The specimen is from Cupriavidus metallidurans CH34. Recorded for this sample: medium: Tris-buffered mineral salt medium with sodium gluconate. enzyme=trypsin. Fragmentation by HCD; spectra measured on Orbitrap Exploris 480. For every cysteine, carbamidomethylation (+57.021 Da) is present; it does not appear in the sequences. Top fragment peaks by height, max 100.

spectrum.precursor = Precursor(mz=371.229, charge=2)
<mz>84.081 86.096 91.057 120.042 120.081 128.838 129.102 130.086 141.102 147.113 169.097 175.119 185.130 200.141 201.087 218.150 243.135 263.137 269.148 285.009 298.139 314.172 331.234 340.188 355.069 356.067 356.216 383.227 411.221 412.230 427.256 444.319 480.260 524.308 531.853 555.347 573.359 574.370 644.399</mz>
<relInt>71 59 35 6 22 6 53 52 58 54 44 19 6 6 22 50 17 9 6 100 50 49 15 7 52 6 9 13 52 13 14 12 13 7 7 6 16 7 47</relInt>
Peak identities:
- immonium K-NH3, 84.081
- immonium L/I, 86.096
- y1-H2O, 129.102
- y1-NH3, 130.086
- a2, 141.102
- y1, 147.113
- b2, 169.097
- int. IA, 185.130
- y2-H2O, 200.141
- int. AE, 201.087
- y2, 218.150
- int. EL, 243.135
- b3, 298.139
- int. AEL, 314.172
- y3, 331.234
- int. ELI, 356.216
- a4, 383.227
- b4, 411.221
- int. AELI, 427.256
- y4, 444.319
- b5, 524.308
- y5-H2O, 555.347
- y5, 573.359
- y6, 644.399
Likeliest peptide: PAELIAK (prob. 99%)
PTMs: none
Chemical formula: C34H60N8O10
Intensity explained: 72%
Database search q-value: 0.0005
Neutral mass: 740.443 Da
Residues whose order the peaks leave open: none